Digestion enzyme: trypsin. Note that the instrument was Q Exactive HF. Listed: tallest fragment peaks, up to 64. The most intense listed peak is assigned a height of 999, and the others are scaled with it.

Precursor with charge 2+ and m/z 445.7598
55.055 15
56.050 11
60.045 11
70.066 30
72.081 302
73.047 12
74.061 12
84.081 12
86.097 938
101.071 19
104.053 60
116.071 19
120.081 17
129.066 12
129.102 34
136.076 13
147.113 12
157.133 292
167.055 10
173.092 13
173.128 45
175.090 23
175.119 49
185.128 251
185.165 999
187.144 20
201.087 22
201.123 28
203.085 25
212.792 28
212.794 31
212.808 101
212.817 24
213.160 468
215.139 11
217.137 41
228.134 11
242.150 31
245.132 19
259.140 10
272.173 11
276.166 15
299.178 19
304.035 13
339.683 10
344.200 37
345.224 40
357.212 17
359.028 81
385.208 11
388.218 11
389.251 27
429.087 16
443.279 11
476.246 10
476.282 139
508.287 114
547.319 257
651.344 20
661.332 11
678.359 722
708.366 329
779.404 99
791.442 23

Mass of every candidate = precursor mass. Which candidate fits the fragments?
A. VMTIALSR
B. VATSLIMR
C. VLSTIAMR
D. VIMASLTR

D

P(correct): 0.99
Fragment ions: y1 at 175.119; y2 at 276.166; y3 at 389.251; y4 at 476.282; y5 at 547.319; y6 at 678.359; y6²⁺ at 339.683; y7 at 791.442; b2 at 213.160; b3 at 344.200; y2-NH3 at 259.140; y6-NH3 at 661.332; a2 at 185.165; internal SL-CO at 173.128; internal MA-CO at 175.090; internal LT-CO at 187.144; internal SL at 201.123; internal MA at 203.085; internal LT at 215.139; internal IM-CO at 217.137; internal IM at 245.132; immonium S at 60.045; immonium V at 72.081; immonium T at 74.061; immonium L/I at 86.097; immonium M at 104.053